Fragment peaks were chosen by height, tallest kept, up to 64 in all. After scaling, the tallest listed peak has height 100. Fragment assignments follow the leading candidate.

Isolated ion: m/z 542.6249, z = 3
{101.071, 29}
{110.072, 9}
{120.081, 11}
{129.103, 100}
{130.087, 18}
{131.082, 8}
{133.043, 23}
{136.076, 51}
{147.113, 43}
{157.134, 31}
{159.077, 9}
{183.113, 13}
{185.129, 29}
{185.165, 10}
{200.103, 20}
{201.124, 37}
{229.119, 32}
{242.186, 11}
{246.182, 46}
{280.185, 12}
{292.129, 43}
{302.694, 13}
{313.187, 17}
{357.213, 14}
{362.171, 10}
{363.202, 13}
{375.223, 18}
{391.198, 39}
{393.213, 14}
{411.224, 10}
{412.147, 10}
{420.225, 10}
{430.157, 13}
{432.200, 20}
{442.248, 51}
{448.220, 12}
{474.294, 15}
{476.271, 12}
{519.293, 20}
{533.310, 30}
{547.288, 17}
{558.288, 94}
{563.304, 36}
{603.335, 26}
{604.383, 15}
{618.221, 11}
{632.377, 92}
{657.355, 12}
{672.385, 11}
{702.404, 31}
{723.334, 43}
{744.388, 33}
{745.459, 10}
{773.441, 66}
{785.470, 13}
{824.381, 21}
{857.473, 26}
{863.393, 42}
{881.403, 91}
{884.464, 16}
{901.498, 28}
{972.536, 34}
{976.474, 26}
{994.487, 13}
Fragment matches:
y1-H2O	129.103
y1-NH3	130.087
C(cam) immonium	133.043
Y immonium	136.076
y1	147.113
b2	242.186
y2	246.182
int. GAY	292.129
y3-H2O	357.213
y6++	362.171
y3	375.223
int. GAYV	391.198
int. KGAY	420.225
y8-H2O++	432.200
y4	476.271
b5	533.310
y5	563.304
a6	604.383
b6	632.377
y6	723.334
b7	745.459
y7	824.381
y8-H2O	863.393
y8	881.403
y9-H2O	976.474
y9	994.487
Interpretation: LKGAYVIGTC[Carbamidomethyl]STEVK
Reliability: 99%
Mods: carbamidomethylation on C10
Monoisotopic mass: 1624.8494 Da
Precursor error: +2.1 ppm
Matched intensity: 51%
Backbone bonds with an ion: 11 of 14
Neutral mass: 1624.853 Da

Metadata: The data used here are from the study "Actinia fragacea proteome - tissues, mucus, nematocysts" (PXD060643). Material from Actinia fragacea was analysed. Conditions of this sample: extract: SDT buffer protein extract, trypsin digest. Digestion of the proteins employed trypsin. MS/MS on Q Exactive HF, fragmentation by HCD.